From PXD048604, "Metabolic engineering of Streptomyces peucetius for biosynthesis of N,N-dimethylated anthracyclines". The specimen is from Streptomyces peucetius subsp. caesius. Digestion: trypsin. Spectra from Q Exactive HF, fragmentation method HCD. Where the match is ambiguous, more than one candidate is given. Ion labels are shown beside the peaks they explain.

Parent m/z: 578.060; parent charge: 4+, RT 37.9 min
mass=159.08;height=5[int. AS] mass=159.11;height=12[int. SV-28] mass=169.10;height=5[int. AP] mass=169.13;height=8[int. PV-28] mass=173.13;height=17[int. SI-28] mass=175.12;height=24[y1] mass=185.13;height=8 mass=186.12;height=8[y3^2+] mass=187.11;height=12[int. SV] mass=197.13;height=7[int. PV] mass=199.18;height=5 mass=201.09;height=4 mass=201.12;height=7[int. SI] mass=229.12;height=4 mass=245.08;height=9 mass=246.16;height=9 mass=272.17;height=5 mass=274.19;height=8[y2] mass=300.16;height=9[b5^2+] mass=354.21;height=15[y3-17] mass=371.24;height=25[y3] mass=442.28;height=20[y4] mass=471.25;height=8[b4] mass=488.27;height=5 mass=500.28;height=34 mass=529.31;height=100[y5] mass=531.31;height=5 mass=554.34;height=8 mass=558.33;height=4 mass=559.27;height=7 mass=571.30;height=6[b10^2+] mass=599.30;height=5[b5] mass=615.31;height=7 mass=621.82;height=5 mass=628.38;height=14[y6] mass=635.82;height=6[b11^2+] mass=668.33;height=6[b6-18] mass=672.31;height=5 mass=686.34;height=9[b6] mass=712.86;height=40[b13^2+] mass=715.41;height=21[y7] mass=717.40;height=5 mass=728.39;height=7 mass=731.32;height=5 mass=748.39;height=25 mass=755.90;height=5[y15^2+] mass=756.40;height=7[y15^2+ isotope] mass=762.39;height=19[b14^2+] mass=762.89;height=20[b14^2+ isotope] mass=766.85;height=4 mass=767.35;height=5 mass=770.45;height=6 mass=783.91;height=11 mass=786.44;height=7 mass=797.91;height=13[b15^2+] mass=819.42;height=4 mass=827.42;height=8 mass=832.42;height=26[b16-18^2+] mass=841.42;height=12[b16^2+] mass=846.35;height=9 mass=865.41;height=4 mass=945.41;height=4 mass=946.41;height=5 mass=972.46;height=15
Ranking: {"RGWAQSIGEREPGVASVSAPVR": "99%"}
Modified residues: none
Chemical formula: C99H161N33O31
Share of listed intensity explained: 67%
Bonds covered: 15 of 21
Source protein: IclR family transcriptional regulator NdgR (ndgR, A0ABY6IFK5)
Measured neutral mass: 2308.211 Da
Order not fixed by the main ion series: R1-A4, G8-R10, P12-G13